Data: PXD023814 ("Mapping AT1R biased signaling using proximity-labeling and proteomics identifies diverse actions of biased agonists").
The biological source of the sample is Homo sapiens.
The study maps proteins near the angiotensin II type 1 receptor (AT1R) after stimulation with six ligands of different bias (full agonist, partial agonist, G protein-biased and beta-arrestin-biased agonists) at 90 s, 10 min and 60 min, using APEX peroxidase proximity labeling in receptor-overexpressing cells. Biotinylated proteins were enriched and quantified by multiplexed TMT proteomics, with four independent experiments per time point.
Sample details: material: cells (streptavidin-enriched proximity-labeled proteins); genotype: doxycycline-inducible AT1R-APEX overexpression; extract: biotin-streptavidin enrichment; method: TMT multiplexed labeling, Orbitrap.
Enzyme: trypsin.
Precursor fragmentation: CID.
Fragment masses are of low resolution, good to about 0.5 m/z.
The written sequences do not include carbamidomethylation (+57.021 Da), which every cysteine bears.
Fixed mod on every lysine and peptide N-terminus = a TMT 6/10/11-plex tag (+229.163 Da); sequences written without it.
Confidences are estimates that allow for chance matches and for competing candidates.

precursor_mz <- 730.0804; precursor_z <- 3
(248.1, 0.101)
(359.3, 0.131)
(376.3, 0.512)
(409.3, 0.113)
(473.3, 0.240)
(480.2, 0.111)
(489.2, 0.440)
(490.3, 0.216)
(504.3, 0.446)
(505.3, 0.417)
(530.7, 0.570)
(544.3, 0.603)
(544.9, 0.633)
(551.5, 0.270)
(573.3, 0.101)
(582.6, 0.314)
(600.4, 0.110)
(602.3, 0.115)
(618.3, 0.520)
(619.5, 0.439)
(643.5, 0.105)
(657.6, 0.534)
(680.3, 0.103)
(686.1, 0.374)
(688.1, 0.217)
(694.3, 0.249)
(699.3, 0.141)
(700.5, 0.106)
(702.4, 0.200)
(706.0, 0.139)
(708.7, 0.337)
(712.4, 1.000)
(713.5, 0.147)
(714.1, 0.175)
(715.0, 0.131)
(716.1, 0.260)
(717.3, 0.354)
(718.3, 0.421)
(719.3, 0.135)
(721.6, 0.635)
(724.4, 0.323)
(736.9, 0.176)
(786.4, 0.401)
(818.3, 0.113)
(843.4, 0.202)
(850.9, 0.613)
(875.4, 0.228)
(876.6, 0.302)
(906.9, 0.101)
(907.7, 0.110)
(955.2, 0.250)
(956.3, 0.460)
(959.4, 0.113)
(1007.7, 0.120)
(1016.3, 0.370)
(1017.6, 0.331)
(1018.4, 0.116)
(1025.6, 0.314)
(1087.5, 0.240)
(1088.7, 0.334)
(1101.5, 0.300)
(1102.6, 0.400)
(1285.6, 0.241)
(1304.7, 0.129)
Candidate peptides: {"ESRGSVLEPEGTVEIK": "99%"}
PTMs: only the fixed ones; Molecular formula: C89[13C]8H164N22[15N]2O32; Cleavages seen: 9 of 15; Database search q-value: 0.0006; From protein: Acetyl-CoA carboxylase 1 (ACACA, Q13085); Protein's organism: Homo sapiens; Residues whose order the peaks leave open: E1-R3, G4-L7, P9-E10
Annotation: {"376.3": "y1", "480.2": "b7²⁺", "489.2": "y2", "544.3": "b8²⁺", "551.5": "y8²⁺", "602.3": "b3", "618.3": "y3", "657.6": "b10²⁺", "686.1": "b11²⁺", "699.3": "y4-H2O", "717.3": "y4", "724.4": "prec-H2O³⁺", "736.9": "b12²⁺", "786.4": "b13²⁺", "818.3": "y5", "850.9": "b14²⁺", "875.4": "y6", "1087.5": "b8", "1101.5": "y8"}